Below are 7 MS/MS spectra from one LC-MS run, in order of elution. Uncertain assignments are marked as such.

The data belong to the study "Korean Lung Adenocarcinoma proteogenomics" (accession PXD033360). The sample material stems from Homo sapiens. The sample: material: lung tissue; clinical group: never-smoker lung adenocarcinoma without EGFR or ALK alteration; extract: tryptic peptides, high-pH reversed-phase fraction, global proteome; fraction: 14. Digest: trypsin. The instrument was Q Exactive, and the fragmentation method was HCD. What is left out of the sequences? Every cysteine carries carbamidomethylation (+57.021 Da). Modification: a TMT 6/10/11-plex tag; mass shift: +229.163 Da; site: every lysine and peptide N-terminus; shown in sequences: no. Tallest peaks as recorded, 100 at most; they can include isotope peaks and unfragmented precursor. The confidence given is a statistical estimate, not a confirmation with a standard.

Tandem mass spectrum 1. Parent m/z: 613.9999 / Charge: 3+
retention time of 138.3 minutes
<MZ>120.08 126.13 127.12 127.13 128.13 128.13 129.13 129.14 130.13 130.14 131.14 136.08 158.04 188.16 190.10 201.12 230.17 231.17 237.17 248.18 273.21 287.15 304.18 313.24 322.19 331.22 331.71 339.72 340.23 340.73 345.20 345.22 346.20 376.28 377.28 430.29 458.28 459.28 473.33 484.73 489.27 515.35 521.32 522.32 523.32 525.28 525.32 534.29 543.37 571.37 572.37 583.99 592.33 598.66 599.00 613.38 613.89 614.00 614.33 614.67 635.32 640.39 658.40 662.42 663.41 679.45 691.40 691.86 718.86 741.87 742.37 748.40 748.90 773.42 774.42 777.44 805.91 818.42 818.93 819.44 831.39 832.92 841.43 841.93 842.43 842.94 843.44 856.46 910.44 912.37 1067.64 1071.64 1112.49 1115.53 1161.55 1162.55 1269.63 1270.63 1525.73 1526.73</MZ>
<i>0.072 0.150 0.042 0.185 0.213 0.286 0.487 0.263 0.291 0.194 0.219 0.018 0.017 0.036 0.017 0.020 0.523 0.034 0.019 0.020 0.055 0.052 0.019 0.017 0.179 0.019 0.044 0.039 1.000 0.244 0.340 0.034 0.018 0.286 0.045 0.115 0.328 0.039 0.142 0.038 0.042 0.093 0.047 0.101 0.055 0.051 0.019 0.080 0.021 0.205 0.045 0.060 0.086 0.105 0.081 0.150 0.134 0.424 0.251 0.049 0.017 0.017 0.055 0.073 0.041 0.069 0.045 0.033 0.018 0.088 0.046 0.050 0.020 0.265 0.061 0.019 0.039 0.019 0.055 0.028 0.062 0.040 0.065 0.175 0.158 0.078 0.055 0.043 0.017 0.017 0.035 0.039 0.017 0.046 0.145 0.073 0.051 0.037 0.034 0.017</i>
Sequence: DIISDTS(fo)GDFRK
Posterior probability: 0.80
Not ruled out: DIISDT(fo)SGDFRK (0.10)
Too few site-determining ions to place the modification firmly.
Precursor neutral mass: 1838.978 Da
Annotation under the best match: Imm-F = 120.08; reporter ion = 126.13; reporter ion = 127.12; reporter ion = 127.13; reporter ion = 128.13; reporter ion = 128.13; reporter ion = 129.13; reporter ion = 129.14; reporter ion = 130.13; reporter ion = 130.14; reporter ion = 131.14; internal IS = 201.12; intact tag = 230.17; intact tag iso1 = 231.17; internal FR = 304.18; y3-NH3^2+ = 331.71; y3^2+ = 340.23; y3^2+ iso1 = 340.73; b1 = 345.20; b1 iso1 = 346.20; y1 = 376.28; y1 iso1 = 377.28; a2 = 430.29; b2 = 458.28; b2 iso1 = 459.28; y2-NH3 = 515.35; y7-H2O^2+ = 525.28; y7^2+ = 534.29; a3 = 543.37; b3 = 571.37; b3 iso1 = 572.37; prec^3+ = 614.00; prec^3+ iso1 = 614.33; prec^3+ iso2 = 614.67; y9^2+ = 635.32; b4-H2O = 640.39; b4 = 658.40; y3-NH3 = 662.42; y3 = 679.45; y10^2+ = 691.86; y11^2+ = 748.40; y11^2+ iso1 = 748.90; b5 = 773.42; b5 iso1 = 774.42; y4-NH3 = 777.44; b6-H2O = 856.46; b9 = 1161.55; b9 iso1 = 1162.55; y9 = 1269.63; y9 iso1 = 1270.63

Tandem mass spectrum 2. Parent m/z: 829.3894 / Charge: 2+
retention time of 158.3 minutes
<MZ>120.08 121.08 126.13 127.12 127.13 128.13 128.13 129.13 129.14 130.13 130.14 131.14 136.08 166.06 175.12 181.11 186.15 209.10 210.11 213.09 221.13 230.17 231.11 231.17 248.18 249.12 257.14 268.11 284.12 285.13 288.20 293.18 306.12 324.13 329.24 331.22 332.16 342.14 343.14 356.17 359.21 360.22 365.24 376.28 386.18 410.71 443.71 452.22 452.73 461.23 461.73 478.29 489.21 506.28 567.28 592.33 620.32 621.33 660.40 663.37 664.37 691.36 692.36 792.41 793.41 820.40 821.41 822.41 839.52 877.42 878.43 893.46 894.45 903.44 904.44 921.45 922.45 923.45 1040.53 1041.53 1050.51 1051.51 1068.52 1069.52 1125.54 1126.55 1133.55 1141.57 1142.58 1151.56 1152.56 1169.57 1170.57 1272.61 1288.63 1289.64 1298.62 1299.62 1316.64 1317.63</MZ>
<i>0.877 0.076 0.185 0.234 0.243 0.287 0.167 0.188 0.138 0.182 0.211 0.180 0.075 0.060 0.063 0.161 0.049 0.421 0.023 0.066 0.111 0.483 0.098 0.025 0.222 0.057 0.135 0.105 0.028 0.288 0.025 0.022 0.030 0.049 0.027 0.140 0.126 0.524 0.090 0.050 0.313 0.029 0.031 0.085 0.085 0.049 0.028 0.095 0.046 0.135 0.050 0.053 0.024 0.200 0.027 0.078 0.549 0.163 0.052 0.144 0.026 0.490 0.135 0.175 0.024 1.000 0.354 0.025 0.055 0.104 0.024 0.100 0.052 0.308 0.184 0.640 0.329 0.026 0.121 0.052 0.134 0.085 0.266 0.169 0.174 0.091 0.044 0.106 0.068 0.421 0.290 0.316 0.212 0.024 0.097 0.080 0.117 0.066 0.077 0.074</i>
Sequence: EFNAETFTFHAD
Posterior probability: 0.99
Bond coverage: 9 of 11
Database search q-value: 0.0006
Precursor neutral mass: 1656.764 Da
Annotation: Imm-F = 120.08; Imm-F iso1 = 121.08; reporter ion = 126.13; reporter ion = 127.12; reporter ion = 127.13; reporter ion = 128.13; reporter ion = 128.13; reporter ion = 129.13; reporter ion = 129.14; reporter ion = 130.13; reporter ion = 130.14; reporter ion = 131.14; internal HA-CO = 181.11; internal HA = 209.10; internal HA iso1 = 210.11; internal TF-CO = 221.13; intact tag = 230.17; internal TF-H2O = 231.11; intact tag iso1 = 231.17; internal TF = 249.12; internal FH-CO = 257.14; internal FH = 285.13; y3-H2O = 324.13; a1 = 331.22; y3 = 342.14; y3 iso1 = 343.14; internal FHA = 356.17; b1 = 359.21; b1 iso1 = 360.22; internal TFH = 386.18; a2 = 478.29; y4 = 489.21; b2 = 506.28; a3 = 592.33; b3 = 620.32; b3 iso1 = 621.33; a4 = 663.37; a4 iso1 = 664.37; b4 = 691.36; b4 iso1 = 692.36; a5 = 792.41; a5 iso1 = 793.41; b5 = 820.40; b5 iso1 = 821.41; b5 iso2 = 822.41; a6 = 893.46; a6 iso1 = 894.45; b6-H2O = 903.44; b6-H2O iso1 = 904.44; b6 = 921.45; b6 iso1 = 922.45; b6 iso2 = 923.45; a7 = 1040.53; a7 iso1 = 1041.53; b7-H2O = 1050.51; b7-H2O iso1 = 1051.51; b7 = 1068.52; b7 iso1 = 1069.52; a8 = 1141.57; a8 iso1 = 1142.58; b8-H2O = 1151.56; b8-H2O iso1 = 1152.56; b8 = 1169.57; b8 iso1 = 1170.57; b9-H2O = 1298.62; b9-H2O iso1 = 1299.62; b9 = 1316.64; b9 iso1 = 1317.63

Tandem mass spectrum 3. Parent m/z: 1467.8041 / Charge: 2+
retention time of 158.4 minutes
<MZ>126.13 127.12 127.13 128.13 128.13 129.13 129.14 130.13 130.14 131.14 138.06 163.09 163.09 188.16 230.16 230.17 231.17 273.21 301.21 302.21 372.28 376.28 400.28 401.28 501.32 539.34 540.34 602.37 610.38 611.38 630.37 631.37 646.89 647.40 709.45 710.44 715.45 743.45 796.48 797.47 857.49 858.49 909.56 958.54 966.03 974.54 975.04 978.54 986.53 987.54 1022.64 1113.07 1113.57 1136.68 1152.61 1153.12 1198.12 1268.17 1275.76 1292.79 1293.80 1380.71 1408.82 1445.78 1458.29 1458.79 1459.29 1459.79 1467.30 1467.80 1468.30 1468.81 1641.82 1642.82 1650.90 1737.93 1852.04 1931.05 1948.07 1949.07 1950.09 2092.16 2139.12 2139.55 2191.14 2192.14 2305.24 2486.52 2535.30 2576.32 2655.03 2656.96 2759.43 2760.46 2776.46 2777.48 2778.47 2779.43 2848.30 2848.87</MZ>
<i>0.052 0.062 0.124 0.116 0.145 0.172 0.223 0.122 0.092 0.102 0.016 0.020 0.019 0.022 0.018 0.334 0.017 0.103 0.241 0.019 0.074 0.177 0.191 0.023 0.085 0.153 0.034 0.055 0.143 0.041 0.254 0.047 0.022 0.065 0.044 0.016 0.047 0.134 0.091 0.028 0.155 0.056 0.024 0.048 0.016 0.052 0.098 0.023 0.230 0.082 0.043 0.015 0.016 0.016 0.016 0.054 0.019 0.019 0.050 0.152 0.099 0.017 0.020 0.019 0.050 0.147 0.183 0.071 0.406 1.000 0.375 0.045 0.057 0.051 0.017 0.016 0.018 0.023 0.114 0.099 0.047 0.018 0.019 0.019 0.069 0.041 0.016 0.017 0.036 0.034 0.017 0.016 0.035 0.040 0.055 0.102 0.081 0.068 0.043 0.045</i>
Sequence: AVTELNEPLSNEDRNLLSVAYK as its M+1 isotope
Posterior probability: 0.99
Bond coverage: 18 of 21
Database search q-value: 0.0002
Precursor neutral mass: 2933.594 Da (M+1 peak)
Annotation: reporter ion = 126.13; reporter ion = 127.12; reporter ion = 127.13; reporter ion = 128.13; reporter ion = 128.13; reporter ion = 129.13; reporter ion = 129.14; reporter ion = 130.13; reporter ion = 130.14; reporter ion = 131.14; intact tag = 230.17; intact tag iso1 = 231.17; a1 = 273.21; b1 = 301.21; b1 iso1 = 302.21; a2 = 372.28; y1 = 376.28; b2 = 400.28; b2 iso1 = 401.28; b3 = 501.32; y2 = 539.34; y2 iso1 = 540.34; a4 = 602.37; y3 = 610.38; y3 iso1 = 611.38; b4 = 630.37; b4 iso1 = 631.37; y4 = 709.45; y4 iso1 = 710.44; a5 = 715.45; b5 = 743.45; y5 = 796.48; y5 iso1 = 797.47; b6 = 857.49; b6 iso1 = 858.49; y6 = 909.56; a7 = 958.54; y15-NH3^2+ = 966.03; y15^2+ = 974.54; y15^2+ iso1 = 975.04; b7 = 986.53; b7 iso1 = 987.54; y7 = 1022.64; y8 = 1136.68; y18^2+ = 1152.61; y18^2+ iso1 = 1153.12; b20^2+ = 1198.12; y9-NH3 = 1275.76; y9 = 1292.79; y9 iso1 = 1293.80; b11-NH3 = 1380.71; prec-H2O^2+ = 1458.29; prec-NH3^2+ = 1458.79; prec-NH3^2+ iso1 = 1459.29; prec-NH3^2+ iso2 = 1459.79; prec^2+ = 1467.30; prec^2+ iso1 = 1467.80; prec^2+ iso2 = 1468.30; prec^2+ iso3 = 1468.81; b13 = 1641.82; b13 iso1 = 1642.82; y12 = 1650.90; y13 = 1737.93; y15-NH3 = 1931.05; y15 = 1948.07; y15 iso1 = 1949.07; y15 iso2 = 1950.09; y17 = 2191.14; y17 iso1 = 2192.14

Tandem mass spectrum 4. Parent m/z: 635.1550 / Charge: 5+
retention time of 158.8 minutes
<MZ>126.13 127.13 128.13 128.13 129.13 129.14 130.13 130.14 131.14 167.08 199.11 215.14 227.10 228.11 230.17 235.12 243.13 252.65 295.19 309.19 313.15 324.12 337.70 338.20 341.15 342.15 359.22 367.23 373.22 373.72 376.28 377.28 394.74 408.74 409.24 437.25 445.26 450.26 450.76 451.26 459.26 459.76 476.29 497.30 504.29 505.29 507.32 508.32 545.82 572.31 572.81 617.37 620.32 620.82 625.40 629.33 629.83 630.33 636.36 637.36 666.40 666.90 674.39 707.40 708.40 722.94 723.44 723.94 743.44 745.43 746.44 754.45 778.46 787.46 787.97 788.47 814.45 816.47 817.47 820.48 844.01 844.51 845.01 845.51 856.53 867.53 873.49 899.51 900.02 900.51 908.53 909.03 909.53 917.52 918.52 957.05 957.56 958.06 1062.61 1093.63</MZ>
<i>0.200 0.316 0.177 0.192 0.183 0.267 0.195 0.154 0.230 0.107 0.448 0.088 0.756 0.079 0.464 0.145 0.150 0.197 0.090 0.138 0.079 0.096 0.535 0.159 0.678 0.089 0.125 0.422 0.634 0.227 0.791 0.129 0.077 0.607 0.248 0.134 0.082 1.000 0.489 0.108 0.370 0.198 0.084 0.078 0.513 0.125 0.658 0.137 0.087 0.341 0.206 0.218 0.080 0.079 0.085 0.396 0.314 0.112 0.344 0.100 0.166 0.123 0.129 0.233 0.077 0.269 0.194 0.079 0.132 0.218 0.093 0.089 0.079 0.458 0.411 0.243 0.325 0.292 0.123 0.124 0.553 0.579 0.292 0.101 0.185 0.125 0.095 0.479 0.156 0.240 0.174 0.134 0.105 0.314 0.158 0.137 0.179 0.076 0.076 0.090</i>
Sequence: HHLGAATPENPEIELLRLELAEMK as its M+2 isotope
Posterior probability: 0.99
Bond coverage: 19 of 23
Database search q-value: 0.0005
Precursor neutral mass: 3170.739 Da (M+2 peak)
Annotation: reporter ion = 126.13; reporter ion = 127.13; reporter ion = 128.13; reporter ion = 128.13; reporter ion = 129.13; reporter ion = 129.14; reporter ion = 130.13; reporter ion = 130.14; reporter ion = 131.14; internal TP = 199.11; internal EI-CO = 215.14; internal PE = 227.10; internal PE iso1 = 228.11; intact tag = 230.17; internal EI = 243.13; b2^2+ = 252.65; b3^2+ = 309.19; b4^2+ = 337.70; b4^2+ iso1 = 338.20; internal PEN = 341.15; internal PEN iso1 = 342.15; b1 = 367.23; b5^2+ = 373.22; b5^2+ iso1 = 373.72; y1 = 376.28; y1 iso1 = 377.28; b6^2+ = 408.74; b6^2+ iso1 = 409.24; b7-H2O^2+ = 450.26; b7-H2O^2+ iso1 = 450.76; b7-H2O^2+ iso2 = 451.26; b7^2+ = 459.26; b7^2+ iso1 = 459.76; a2 = 476.29; b2 = 504.29; b2 iso1 = 505.29; y2 = 507.32; y2 iso1 = 508.32; b9^2+ = 572.31; b9^2+ iso1 = 572.81; b3 = 617.37; b10-H2O^2+ = 620.32; b10-H2O^2+ iso1 = 620.82; b10^2+ = 629.33; b10^2+ iso1 = 629.83; b10^2+ iso2 = 630.33; y9^2+ = 666.40; y9^2+ iso1 = 666.90; b4 = 674.39; y4 = 707.40; y4 iso1 = 708.40; y10^2+ = 722.94; y10^2+ iso1 = 723.44; y10^2+ iso2 = 723.94; b5 = 745.43; b5 iso1 = 746.44; y11-H2O^2+ = 778.46; y11^2+ = 787.46; y11^2+ iso1 = 787.97; y11^2+ iso2 = 788.47; b6 = 816.47; b6 iso1 = 817.47; y5 = 820.48; y12^2+ = 844.01; y12^2+ iso1 = 844.51; y12^2+ iso2 = 845.01; y12^2+ iso3 = 845.51; b7-H2O = 899.51; b7-H2O iso1 = 900.51; y13^2+ = 908.53; y13^2+ iso1 = 909.03; y13^2+ iso2 = 909.53; b7 = 917.52; b7 iso1 = 918.52; y14^2+ = 957.05; y14^2+ iso1 = 957.56; y14^2+ iso2 = 958.06; y7 = 1062.61

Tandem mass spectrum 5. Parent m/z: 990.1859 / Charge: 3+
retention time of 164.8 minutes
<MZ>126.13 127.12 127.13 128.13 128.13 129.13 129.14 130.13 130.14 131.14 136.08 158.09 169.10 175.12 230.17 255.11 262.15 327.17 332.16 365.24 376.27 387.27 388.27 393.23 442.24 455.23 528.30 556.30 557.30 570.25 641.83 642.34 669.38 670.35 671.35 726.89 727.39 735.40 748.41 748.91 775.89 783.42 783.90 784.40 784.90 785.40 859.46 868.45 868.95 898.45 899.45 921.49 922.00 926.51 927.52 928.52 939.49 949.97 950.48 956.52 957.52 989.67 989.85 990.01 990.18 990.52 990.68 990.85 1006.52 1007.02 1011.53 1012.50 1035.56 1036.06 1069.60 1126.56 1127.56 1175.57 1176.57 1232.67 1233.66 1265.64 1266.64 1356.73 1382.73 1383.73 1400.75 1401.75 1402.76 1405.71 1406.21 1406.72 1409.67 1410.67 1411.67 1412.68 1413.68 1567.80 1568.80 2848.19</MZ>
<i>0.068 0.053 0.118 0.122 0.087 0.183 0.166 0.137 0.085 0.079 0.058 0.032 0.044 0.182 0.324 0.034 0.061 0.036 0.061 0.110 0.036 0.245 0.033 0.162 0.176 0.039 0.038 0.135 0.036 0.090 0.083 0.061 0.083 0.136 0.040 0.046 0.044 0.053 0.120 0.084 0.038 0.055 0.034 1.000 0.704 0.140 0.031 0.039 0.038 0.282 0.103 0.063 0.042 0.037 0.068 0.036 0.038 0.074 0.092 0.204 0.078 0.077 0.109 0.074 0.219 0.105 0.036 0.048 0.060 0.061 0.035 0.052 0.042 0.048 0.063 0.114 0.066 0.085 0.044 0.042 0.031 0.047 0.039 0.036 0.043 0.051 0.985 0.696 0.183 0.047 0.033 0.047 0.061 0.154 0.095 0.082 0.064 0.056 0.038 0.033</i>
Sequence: YYLNDLDRVADPAYLPTQQDVLR as its M+1 isotope
Posterior probability: 0.99
Bond coverage: 16 of 22
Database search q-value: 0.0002
Precursor neutral mass: 2967.536 Da (M+1 peak)
Annotation: reporter ion = 126.13; reporter ion = 127.12; reporter ion = 127.13; reporter ion = 128.13; reporter ion = 128.13; reporter ion = 129.13; reporter ion = 129.14; reporter ion = 130.13; reporter ion = 130.14; reporter ion = 131.14; Imm-Y = 136.08; y1-NH3 = 158.09; internal PA = 169.10; y1 = 175.12; intact tag = 230.17; internal PTQ = 327.17; internal PAY = 332.16; a1 = 365.24; y3 = 387.27; y3 iso1 = 388.27; b1 = 393.23; internal DRVA = 442.24; internal PTQQ = 455.23; a2 = 528.30; b2 = 556.30; b2 iso1 = 557.30; internal PTQQD = 570.25; b8^2+ = 641.83; b8^2+ iso1 = 642.34; b3 = 669.38; b10^2+ = 726.89; b10^2+ iso1 = 727.39; b11-NH3^2+ = 775.89; b4 = 783.42; b11^2+ = 784.40; b11^2+ iso1 = 784.90; b11^2+ iso2 = 785.40; y7 = 859.46; b13^2+ = 868.45; b13^2+ iso1 = 868.95; b5 = 898.45; b5 iso1 = 899.45; y16^2+ = 921.49; y16^2+ iso1 = 922.00; y8-NH3 = 939.49; b14^2+ = 949.97; b14^2+ iso1 = 950.48; y8 = 956.52; y8 iso1 = 957.52; prec^3+ = 989.85; prec^3+ iso1 = 990.18; prec^3+ iso2 = 990.52; prec^3+ iso3 = 990.85; b15^2+ = 1006.52; b15^2+ iso1 = 1007.02; b6 = 1011.53; y18^2+ = 1035.56; y18^2+ iso1 = 1036.06; y9 = 1069.60; b7 = 1126.56; b7 iso1 = 1127.56; y10 = 1232.67; b8-NH3 = 1265.64; b8-NH3 iso1 = 1266.64; y12-H2O = 1382.73; y12-NH3 = 1383.73; y12 = 1400.75; y12 iso1 = 1401.75; y12 iso2 = 1402.76; b11 = 1567.80; b11 iso1 = 1568.80

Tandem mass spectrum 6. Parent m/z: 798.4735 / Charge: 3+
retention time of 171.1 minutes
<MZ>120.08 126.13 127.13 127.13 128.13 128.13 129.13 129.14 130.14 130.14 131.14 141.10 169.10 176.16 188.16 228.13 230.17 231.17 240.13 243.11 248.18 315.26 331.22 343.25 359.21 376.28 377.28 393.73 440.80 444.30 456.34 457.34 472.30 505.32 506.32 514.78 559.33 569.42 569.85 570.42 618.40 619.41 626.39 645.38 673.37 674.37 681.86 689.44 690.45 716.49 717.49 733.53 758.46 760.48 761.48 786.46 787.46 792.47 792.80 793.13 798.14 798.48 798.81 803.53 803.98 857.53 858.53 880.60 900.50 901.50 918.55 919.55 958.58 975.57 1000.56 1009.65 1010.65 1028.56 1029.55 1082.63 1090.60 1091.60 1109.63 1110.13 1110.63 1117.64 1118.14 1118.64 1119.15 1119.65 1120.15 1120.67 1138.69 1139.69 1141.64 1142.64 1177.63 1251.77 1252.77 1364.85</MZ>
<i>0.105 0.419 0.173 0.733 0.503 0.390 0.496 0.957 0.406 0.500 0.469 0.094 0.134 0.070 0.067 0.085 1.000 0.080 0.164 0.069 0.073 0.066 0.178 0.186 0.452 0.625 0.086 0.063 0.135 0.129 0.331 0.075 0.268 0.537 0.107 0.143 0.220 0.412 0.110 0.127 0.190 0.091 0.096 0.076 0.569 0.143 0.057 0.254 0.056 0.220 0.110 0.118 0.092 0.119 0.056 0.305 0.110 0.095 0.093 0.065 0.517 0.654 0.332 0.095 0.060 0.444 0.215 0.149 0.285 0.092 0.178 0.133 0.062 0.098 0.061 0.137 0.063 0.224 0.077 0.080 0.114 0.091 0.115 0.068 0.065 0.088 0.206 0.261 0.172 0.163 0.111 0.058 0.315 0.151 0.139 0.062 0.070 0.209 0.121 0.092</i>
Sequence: EISNLNQLIEEFKK as its M+1 isotope
Posterior probability: 0.99
Bond coverage: 13 of 13
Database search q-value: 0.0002
Precursor neutral mass: 2392.399 Da (M+1 peak)
Annotation: Imm-F = 120.08; reporter ion = 126.13; reporter ion = 127.13; reporter ion = 127.13; reporter ion = 128.13; reporter ion = 128.13; reporter ion = 129.13; reporter ion = 129.14; reporter ion = 130.14; reporter ion = 130.14; reporter ion = 131.14; internal NL = 228.13; intact tag = 230.17; intact tag iso1 = 231.17; internal NQ = 243.11; a1 = 331.22; b1 = 359.21; y1 = 376.28; y1 iso1 = 377.28; y3^2+ = 440.80; a2 = 444.30; b2 = 472.30; b3 = 559.33; y5^2+ = 569.85; y6^2+ = 626.39; a4 = 645.38; b4 = 673.37; b4 iso1 = 674.37; y2 = 733.53; a5 = 758.46; b5 = 786.46; b5 iso1 = 787.46; prec-NH3^3+ = 792.47; prec-NH3^3+ iso1 = 792.80; prec-NH3^3+ iso2 = 793.13; prec^3+ = 798.14; prec^3+ iso1 = 798.48; prec^3+ iso2 = 798.81; y9^2+ = 803.98; y3 = 880.60; b6 = 900.50; b6 iso1 = 901.50; b13-NH3^2+ = 1000.56; y4 = 1009.65; y4 iso1 = 1010.65; b7 = 1028.56; b7 iso1 = 1029.55; y5-H2O = 1120.67; y5 = 1138.69; y5 iso1 = 1139.69; b8 = 1141.64; b8 iso1 = 1142.64; y6 = 1251.77; y6 iso1 = 1252.77; y7 = 1364.85

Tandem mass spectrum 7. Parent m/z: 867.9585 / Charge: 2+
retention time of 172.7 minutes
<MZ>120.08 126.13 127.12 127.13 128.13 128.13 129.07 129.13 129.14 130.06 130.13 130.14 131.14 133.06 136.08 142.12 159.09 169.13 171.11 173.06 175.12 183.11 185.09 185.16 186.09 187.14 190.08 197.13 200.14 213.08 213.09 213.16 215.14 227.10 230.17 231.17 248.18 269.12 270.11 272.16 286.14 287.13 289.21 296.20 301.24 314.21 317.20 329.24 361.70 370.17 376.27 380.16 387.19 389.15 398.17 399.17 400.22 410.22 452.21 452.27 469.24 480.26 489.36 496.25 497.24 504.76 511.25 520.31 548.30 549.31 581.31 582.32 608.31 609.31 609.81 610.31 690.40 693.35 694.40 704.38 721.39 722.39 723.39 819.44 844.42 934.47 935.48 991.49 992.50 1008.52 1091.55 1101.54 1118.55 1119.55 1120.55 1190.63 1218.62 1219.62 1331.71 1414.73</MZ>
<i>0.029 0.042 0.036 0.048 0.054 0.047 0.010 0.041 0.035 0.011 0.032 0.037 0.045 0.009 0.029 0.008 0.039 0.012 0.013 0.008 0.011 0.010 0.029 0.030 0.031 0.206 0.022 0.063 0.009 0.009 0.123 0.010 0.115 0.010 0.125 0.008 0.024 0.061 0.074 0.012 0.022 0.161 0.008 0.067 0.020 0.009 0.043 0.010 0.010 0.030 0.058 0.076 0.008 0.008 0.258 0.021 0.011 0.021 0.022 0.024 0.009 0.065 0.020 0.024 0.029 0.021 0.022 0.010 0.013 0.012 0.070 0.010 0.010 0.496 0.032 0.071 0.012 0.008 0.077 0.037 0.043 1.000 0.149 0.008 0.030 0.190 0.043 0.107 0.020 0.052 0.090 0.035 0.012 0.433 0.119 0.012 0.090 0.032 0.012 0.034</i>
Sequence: SYELPDGQVITIGN
Posterior probability: 0.99
Bond coverage: 12 of 13
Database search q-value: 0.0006
Precursor neutral mass: 1733.902 Da
Annotation: reporter ion = 126.13; reporter ion = 127.12; reporter ion = 127.13; reporter ion = 128.13; reporter ion = 128.13; reporter ion = 129.13; reporter ion = 129.14; reporter ion = 130.13; reporter ion = 130.14; reporter ion = 131.14; y1 = 133.06; Imm-Y = 136.08; internal IG = 171.11; y2-NH3 = 173.06; internal PD-CO = 185.09; internal VI-CO = 185.16; internal GQ = 186.09; internal IT-CO = 187.14; y2 = 190.08; internal IT-H2O = 197.13; internal PD = 213.09; internal VI = 213.16; internal IT = 215.14; intact tag = 230.17; intact tag iso1 = 231.17; internal PDG = 270.11; internal TIG = 272.16; y3-NH3 = 286.14; a1 = 289.21; internal VIT-H2O = 296.20; internal VIT = 314.21; b1 = 317.20; y4-NH3 = 387.19; internal PDGQ = 398.17; internal PDGQ iso1 = 399.17; a2 = 452.27; b2 = 480.26; internal PDGQV = 497.24; a3 = 581.31; b3 = 609.31; b3 iso1 = 610.31; a4 = 694.40; b4-H2O = 704.38; b4 = 722.39; b4 iso1 = 723.39; b5 = 819.44; b6 = 934.47; b6 iso1 = 935.48; b7 = 991.49; b7 iso1 = 992.50; a8 = 1091.55; b8-H2O = 1101.54; b8 = 1119.55; b8 iso1 = 1120.55; a9 = 1190.63; b9 = 1218.62; b9 iso1 = 1219.62; b10 = 1331.71; b11-H2O = 1414.73